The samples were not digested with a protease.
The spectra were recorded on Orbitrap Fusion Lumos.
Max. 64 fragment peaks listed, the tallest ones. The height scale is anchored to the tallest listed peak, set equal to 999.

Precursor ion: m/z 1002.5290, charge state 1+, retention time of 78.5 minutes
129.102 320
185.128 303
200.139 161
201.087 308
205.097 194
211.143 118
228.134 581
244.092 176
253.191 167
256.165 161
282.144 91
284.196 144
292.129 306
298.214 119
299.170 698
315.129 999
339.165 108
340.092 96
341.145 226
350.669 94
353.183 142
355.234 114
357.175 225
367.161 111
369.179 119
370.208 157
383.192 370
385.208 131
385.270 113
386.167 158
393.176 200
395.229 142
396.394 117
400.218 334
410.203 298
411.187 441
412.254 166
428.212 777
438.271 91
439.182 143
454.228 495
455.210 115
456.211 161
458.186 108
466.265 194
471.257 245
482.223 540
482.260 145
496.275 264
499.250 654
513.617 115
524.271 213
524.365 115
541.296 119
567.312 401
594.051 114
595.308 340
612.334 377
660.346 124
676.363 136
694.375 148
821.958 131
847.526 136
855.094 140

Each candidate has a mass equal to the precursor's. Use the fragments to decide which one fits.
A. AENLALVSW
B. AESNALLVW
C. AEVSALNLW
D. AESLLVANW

Candidate A: AENLALVSW. For the b and y ions, the match counts are 7 for A, 2 for B, 2 for C and 2 for D.

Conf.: almost certain
Peak assignments: y1 +W = 205.097, y2 +S = 292.129, b2 +AE = 201.087, b3 +N = 315.129, b4 +L = 428.212, b5 +A = 499.250, b6 +L = 612.334, b4-18 = 410.203, b4-17 = 411.187, b5-17 = 482.223, b6-17 = 595.308, b7-17 = 694.375, a4 = 400.218, a5 = 471.257, internal-ALV = 284.196, internal-LAL = 298.214, internal-NLA = 299.170, internal-ENL-18 = 339.165, internal-ENL = 357.175, internal-NLAL = 412.254